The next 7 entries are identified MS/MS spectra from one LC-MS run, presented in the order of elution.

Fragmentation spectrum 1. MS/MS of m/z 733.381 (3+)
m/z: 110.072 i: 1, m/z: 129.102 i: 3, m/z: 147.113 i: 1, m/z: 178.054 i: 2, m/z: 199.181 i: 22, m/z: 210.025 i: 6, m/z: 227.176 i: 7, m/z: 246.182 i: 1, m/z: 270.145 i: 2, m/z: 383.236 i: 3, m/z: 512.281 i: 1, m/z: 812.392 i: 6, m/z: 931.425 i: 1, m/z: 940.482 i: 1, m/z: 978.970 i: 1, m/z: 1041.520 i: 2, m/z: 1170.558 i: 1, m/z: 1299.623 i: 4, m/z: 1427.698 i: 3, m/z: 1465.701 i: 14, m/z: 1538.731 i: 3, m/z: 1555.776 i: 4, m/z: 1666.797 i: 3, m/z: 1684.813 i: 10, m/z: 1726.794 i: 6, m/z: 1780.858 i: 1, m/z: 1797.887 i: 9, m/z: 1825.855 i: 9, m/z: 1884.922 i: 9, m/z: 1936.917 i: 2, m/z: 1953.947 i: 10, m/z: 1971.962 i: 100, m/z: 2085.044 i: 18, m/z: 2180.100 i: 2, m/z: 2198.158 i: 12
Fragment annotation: y1 +K 147.113, y2 +V 246.182, y3 +H 383.236, y4 +E 512.281, y7 +GNE 812.392, y8 +K 940.482, y9 +T 1041.520, y10 +E 1170.558, y11 +E 1299.623, y12 +K 1427.698, y13 +Q 1555.776, y14 +E 1684.813, y15 +I 1797.887, y16 +S 1884.922, y17 +S 1971.962, y18 +I 2085.044, b2 +II 227.176, y1-H2O 129.102, y13-NH3 1538.731, y14-H2O 1666.797, y15-NH3 1780.858, y17-H2O 1953.947, a2 199.181, H immonium 110.072
Rank 1: IISSIEQKEETKGNEEHVK - high

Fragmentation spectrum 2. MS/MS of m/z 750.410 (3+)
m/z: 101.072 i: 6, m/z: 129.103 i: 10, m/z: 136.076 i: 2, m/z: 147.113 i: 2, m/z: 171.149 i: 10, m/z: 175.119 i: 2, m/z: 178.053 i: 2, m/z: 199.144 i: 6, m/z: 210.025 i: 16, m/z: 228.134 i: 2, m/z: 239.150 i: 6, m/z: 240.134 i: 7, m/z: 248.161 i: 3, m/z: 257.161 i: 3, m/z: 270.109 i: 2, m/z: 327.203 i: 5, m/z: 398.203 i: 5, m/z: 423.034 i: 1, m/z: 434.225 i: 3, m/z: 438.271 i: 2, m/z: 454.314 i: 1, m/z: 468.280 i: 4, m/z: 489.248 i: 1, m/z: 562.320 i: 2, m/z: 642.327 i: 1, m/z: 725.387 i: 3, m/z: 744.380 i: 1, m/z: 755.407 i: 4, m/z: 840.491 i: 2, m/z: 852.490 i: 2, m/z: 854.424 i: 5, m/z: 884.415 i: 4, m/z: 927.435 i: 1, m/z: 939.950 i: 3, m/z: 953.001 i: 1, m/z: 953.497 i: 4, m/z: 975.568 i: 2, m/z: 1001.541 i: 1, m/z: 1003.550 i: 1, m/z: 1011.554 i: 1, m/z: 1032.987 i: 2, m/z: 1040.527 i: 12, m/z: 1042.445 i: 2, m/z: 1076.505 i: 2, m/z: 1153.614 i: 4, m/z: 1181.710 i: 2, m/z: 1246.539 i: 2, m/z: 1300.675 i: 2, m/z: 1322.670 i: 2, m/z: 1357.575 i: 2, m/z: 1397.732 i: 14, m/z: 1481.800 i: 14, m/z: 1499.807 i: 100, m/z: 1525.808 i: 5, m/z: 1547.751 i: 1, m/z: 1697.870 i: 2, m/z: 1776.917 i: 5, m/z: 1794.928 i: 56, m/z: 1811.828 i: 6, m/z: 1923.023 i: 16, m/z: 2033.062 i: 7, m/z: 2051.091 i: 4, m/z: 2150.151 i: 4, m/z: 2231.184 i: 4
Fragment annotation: y1 +K 147.113, y2 +T 248.161, y4 +GE 434.225, y5 +K 562.320, y6 +Y 725.387, y7 +E 854.424, y8 +V 953.497, y9 +S 1040.527, y10 +I 1153.614, y11 +F 1300.675, y12 +P 1397.732, y15 +GDK 1697.870, y16 +P 1794.928, y17 +K 1923.023, y18 +Q 2051.091, y19 +V 2150.151, b2 +VV 199.144, b3 +Q 327.203, b8 852.490, b18++ 1001.541, y1-H2O 129.103, y11-NH3++ 642.327, y16-H2O 1776.917, y17-H2O++ 953.001, y18-H2O 2033.062, b4-NH3 438.271, a2 171.149, internal-VQ 228.134, internal-QK 257.161, internal-PGD 270.109, internal-KPGD 398.203, Q immonium 101.072, Y immonium 136.076
Rank 1: VVQKPGDKPFISVEYKGETK - high

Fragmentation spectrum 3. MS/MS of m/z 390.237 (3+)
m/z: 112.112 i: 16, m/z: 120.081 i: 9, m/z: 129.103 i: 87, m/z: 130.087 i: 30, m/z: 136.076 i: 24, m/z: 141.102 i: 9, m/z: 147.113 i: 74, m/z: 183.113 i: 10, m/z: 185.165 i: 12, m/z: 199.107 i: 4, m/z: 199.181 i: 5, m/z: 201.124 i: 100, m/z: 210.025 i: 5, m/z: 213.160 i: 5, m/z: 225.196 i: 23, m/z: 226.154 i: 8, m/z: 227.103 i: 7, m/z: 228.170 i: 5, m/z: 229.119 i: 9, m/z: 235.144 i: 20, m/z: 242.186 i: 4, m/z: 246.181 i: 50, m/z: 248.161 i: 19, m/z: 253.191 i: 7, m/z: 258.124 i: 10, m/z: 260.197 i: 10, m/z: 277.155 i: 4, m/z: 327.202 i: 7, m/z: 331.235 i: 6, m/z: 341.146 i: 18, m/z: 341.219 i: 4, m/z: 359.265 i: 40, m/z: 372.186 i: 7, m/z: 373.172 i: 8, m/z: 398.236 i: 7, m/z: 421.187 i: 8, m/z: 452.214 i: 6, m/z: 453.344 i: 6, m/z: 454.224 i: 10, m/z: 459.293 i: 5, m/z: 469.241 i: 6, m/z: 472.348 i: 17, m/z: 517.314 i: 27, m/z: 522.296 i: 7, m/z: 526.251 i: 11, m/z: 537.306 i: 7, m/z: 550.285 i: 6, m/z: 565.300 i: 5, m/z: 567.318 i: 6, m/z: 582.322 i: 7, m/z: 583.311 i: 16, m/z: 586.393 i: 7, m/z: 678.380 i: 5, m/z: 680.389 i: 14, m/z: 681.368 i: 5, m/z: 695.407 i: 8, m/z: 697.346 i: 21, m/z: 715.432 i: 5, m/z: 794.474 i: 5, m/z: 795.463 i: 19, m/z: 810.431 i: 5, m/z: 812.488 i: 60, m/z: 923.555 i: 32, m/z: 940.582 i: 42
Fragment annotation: y1 +K 147.113, y2 +V 246.181, y3 +L 359.265, y4 +L 472.348, y5 +N 586.393, y6 +E 715.432, y7 +P 812.488, y8 +K 940.582, b2 +DL 229.119, b5 +KPE 583.311, b6 +N 697.346, b7 +L 810.431, y1-H2O 129.103, y1-NH3 130.087, y2-H2O 228.170, y7-H2O 794.474, y7-NH3 795.463, y7-NH3++ 398.236, y8-NH3 923.555, b5-H2O 565.300, a2 201.124, internal-LV-CO 185.165, internal-PE-CO 199.107, internal-LV 213.160, internal-KP 226.154, internal-PE 227.103, internal-LK 242.186, internal-PEN 341.146, internal-NLL 341.219, internal-KPEN 469.241, internal-PENLL 567.318
Rank 1: DLKPENLLVK - high

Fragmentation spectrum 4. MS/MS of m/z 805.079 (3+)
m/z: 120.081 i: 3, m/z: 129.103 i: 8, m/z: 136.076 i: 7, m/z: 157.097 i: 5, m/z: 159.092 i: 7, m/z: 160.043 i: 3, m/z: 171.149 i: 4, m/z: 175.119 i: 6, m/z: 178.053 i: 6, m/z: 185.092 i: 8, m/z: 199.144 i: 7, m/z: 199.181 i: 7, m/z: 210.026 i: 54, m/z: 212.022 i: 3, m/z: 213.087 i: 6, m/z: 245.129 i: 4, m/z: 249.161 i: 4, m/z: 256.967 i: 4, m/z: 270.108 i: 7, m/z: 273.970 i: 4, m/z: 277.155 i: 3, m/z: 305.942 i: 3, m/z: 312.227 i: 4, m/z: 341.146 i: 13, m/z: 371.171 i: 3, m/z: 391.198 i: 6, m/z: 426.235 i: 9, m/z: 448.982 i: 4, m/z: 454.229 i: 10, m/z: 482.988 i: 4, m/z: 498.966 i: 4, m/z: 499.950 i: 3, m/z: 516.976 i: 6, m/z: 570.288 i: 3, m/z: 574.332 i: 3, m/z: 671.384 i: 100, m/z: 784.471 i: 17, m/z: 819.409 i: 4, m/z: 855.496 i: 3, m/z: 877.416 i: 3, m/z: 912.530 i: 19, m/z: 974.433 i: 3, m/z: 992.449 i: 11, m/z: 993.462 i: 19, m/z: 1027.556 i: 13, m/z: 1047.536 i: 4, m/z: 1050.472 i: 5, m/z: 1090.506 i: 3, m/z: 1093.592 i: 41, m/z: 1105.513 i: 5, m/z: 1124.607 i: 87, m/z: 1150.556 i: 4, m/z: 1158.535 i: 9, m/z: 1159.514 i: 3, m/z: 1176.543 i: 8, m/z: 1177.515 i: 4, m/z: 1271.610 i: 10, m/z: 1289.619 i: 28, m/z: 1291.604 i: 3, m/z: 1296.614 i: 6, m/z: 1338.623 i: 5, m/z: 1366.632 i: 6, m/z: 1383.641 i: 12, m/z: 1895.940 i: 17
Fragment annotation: y1 +R 175.119, y5 574.332, y6 +P 671.384, y7 +L 784.471, y9 +GA 912.530, y10 +D 1027.556, y11 +P 1124.607, b2 +SP 185.092, b3 +W 371.171, b7 877.416, b8 +D 992.449, b10 +PS 1176.543, b11 +L 1289.619, b8-H2O 974.433, b10-NH3 1159.514, b11-H2O 1271.610, a2 157.097, internal-DP 213.087, internal-PDG 270.108, internal-PDGA 341.146, internal-PDGAL 454.229, Y immonium 136.076, W immonium 159.092
Rank 1: SPWTNKYDPSLPDGALPSAQLR - high

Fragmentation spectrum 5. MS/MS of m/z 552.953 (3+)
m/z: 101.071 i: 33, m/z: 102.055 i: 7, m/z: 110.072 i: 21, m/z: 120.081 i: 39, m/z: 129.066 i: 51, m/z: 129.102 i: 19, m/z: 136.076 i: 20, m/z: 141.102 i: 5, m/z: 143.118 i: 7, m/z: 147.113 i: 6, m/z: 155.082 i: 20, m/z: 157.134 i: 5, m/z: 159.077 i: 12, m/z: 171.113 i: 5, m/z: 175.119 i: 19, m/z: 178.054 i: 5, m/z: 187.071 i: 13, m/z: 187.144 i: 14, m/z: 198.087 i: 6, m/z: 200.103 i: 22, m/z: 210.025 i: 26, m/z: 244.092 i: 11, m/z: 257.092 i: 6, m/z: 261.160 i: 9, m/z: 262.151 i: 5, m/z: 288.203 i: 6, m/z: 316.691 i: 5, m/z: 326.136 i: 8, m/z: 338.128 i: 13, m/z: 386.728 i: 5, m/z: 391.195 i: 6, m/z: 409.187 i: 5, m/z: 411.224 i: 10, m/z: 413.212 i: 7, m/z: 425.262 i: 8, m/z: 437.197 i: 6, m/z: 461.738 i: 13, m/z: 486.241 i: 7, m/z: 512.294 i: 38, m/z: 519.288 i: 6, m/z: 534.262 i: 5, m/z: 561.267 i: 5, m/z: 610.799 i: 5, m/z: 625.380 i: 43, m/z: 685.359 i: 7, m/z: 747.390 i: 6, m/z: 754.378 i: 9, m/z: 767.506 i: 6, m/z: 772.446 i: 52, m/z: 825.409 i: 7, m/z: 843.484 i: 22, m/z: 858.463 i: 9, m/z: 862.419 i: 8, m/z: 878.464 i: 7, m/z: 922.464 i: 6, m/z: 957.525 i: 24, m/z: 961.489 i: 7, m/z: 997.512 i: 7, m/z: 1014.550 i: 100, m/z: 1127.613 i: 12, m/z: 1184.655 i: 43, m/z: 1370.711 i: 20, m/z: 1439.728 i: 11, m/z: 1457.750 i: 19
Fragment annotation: y1 +R 175.119, y2 +I 288.203, y3 +H 425.262, y4 +S 512.294, y5 +L 625.380, y6 +F 772.446, y6++ 386.728, y7 +A 843.484, y8 +N 957.525, y9 +G 1014.550, y11 +GL 1184.655, y13 +GE 1370.711, y14 +S 1457.750, b2 +GA 129.066, b3 +A 200.103, y14-H2O 1439.728, a2 101.071, internal-GL-CO 143.118, internal-AS 159.077, internal-GL 171.113, internal-GE 187.071, internal-GEG 244.092, internal-FL 261.160, E immonium 102.055, H immonium 110.072, F immonium 120.081
Rank 1: GAASGEGLGNAFLSHIR - high

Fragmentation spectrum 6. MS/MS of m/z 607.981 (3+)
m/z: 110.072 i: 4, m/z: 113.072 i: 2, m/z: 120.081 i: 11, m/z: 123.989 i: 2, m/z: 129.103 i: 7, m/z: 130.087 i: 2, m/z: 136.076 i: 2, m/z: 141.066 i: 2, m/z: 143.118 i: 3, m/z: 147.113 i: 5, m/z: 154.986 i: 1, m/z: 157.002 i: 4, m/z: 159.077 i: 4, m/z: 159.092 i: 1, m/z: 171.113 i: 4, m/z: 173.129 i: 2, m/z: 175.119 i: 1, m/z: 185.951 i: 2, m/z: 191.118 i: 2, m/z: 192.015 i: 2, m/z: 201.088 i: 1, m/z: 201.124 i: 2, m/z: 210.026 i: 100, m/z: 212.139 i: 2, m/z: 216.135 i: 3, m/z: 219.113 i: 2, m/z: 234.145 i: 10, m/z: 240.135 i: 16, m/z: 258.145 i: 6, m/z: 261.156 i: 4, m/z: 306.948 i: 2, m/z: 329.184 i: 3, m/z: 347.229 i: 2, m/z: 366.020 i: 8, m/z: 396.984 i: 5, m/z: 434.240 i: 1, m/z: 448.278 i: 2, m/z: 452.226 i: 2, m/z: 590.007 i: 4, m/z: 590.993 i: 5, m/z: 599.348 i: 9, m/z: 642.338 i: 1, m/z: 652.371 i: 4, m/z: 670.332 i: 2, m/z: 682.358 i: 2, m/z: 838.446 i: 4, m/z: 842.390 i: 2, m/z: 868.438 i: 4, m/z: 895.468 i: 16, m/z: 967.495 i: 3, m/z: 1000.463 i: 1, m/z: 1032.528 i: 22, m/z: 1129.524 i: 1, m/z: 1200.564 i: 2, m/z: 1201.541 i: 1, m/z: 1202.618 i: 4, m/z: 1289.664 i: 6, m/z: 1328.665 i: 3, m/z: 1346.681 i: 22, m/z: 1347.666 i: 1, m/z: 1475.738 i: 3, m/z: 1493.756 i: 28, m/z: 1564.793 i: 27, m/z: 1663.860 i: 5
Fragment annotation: y1 +K 147.113, y2 +S 234.145, y3 +L 347.229, y4 +T 448.278, y6 +GF 652.371, y7 +W 838.446, y8 +G 895.468, y9 +H 1032.528, y12 +SGL 1289.664, y13 +G 1346.681, y14 +F 1493.756, y15 +A 1564.793, y16 +V 1663.860, b2 +GT 159.077, b3 +V 258.145, b4 +A 329.184, y1-H2O 129.103, y1-NH3 130.087, y2-H2O 216.135, y13-H2O 1328.665, y14-H2O 1475.738, b2-H2O 141.066, b3-H2O 240.135, internal-VA-CO 143.118, internal-VA 171.113, internal-TV-CO 173.129, internal-AF-CO 191.118, internal-TV 201.124, internal-AF 219.113, H immonium 110.072, F immonium 120.081, W immonium 159.092
Rank 1: GTVAFGSGLHGWGFTLSK - high

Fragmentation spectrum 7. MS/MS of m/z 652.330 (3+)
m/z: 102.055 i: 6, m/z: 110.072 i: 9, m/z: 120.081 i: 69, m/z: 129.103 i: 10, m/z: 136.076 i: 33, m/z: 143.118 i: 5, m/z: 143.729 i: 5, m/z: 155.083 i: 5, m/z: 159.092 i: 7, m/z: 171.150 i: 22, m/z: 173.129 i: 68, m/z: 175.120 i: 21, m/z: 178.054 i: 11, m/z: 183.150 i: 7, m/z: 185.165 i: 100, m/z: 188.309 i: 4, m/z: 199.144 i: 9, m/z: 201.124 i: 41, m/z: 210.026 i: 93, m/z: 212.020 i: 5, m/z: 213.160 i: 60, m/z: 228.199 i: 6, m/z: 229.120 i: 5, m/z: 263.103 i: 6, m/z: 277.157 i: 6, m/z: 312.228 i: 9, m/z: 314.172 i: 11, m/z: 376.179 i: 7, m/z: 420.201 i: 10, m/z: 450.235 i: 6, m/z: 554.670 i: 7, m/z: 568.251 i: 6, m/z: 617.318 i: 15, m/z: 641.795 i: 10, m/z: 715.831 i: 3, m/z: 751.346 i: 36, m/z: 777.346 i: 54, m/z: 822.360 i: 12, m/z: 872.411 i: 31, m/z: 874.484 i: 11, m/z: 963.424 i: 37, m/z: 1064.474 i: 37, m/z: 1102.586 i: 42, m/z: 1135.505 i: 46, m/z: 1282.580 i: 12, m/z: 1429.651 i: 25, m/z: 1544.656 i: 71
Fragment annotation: y1 +R 175.120, y5 617.318, y6 +C[Carbamidomethyl] 777.346, y7 +W 963.424, y8 +T 1064.474, y9 +A 1135.505, y9++ 568.251, y10 +F 1282.580, y10++ 641.795, y11 +F 1429.651, y12 +D 1544.656, b2 +LV 213.160, b3 +V 312.228, a2 185.165, internal-GP 155.083, internal-VV-CO 171.150, internal-VV 199.144, internal-DF 263.103, internal-VVD 314.172, F immonium 120.081, W immonium 159.092
Rank 1: LVVVDFFATWC[Carbamidomethyl]GPC[Carbamidomethyl]KR - high

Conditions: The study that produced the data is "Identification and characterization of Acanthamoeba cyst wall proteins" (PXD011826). Sample organism: Acanthamoeba castellanii str. Neff. Sample conditions: strain: Neff; material: purified mature cyst walls. Cleavage enzyme: trypsin.